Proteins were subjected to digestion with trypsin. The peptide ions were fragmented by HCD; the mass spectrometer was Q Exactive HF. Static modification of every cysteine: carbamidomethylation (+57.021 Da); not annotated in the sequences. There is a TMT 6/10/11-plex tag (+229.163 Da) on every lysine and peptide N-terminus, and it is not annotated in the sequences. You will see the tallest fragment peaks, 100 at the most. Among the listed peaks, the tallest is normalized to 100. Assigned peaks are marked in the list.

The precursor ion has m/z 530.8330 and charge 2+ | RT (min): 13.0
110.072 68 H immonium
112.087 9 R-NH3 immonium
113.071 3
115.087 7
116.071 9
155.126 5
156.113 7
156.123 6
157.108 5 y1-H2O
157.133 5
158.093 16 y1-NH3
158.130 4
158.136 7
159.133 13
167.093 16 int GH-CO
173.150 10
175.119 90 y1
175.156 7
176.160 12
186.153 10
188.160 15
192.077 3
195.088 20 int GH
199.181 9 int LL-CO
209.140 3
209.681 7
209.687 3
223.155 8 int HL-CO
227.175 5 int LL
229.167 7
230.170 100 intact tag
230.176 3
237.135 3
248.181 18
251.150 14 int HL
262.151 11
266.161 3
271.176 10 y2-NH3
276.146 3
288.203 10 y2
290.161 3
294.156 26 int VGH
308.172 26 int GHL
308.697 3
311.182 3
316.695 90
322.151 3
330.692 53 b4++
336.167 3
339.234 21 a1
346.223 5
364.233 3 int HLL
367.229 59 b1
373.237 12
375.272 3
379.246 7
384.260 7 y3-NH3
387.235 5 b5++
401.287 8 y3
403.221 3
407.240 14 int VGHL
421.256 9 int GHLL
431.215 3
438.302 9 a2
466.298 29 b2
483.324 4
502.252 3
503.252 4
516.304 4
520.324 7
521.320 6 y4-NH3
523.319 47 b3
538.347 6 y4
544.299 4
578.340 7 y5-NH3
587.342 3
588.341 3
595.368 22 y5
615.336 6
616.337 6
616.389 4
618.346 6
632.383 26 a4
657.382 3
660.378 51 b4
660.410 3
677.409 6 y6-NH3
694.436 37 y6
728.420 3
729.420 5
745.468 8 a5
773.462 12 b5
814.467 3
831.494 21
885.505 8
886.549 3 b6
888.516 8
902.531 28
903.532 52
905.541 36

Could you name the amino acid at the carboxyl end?
Arginine, i.e. R.

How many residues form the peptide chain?
Length: 7 residues.

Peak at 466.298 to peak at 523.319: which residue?
Subtraction gives 57.021, which matches the residue mass of glycine (G) (57.021).

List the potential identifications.
HVGHLLR - 0.99

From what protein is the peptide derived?
Glutathione synthetase (GSS, P48637), residues 444 to 450.

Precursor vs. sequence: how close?
Using the theoretical m/z of 530.8325, one obtains an error of +1.0 ppm.

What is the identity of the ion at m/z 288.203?
The annotation at m/z 288.203 is y2, which stands for the last 2 residues (LR), charge 1+.

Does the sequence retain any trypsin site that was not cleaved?
No missed sites.